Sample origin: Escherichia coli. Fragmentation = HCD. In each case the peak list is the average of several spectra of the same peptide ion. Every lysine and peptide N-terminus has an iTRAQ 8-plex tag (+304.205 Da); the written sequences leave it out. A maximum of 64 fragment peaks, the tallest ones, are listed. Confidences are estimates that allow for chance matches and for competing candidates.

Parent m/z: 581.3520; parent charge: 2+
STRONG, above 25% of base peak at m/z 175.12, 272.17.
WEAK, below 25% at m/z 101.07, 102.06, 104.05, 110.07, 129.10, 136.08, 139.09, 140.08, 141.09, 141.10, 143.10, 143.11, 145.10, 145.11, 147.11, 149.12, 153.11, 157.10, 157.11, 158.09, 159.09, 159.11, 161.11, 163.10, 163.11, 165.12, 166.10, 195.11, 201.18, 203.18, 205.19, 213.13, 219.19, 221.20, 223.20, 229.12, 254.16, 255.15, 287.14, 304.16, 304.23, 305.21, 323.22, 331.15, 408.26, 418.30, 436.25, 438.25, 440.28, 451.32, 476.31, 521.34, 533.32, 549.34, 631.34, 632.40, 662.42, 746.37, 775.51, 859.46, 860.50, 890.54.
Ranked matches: {"MIIIDPR": "99%"}
Mods: only the fixed ones
Molecular formula: C45[13C]7H92N13[15N]O13S
Calculated mass: 1160.6894 Da
Cleavages seen: 6 of 6
Protein match: Dimethyl sulfoxide reductase DmsA (dmsA, P18775)
Position in protein: 267-273
Taxon: Escherichia coli
Residues the ladder does not order: none
Matched peaks:
| m/z | ion |
|---|---|
| 175.12 | y1+ +R |
| 272.17 | y2+ +P |
| 436.25 | b1+ +M |
| 549.34 | b2+ +I |
| 662.42 | b3+ +I |
| 775.51 | b4+ +I |
| 890.54 | b5+ +D |
| 157.11 | y1-H2O+ |
| 158.09 | y1-NH3+ |
| 254.16 | y2-H2O+ |
| 255.15 | y2-NH3+ |
| 408.26 | a1+ |
| 521.34 | a2+ |
| 229.12 | internal-ID |
| 104.05 | Imm-M |
| 305.21 | cleaved tag |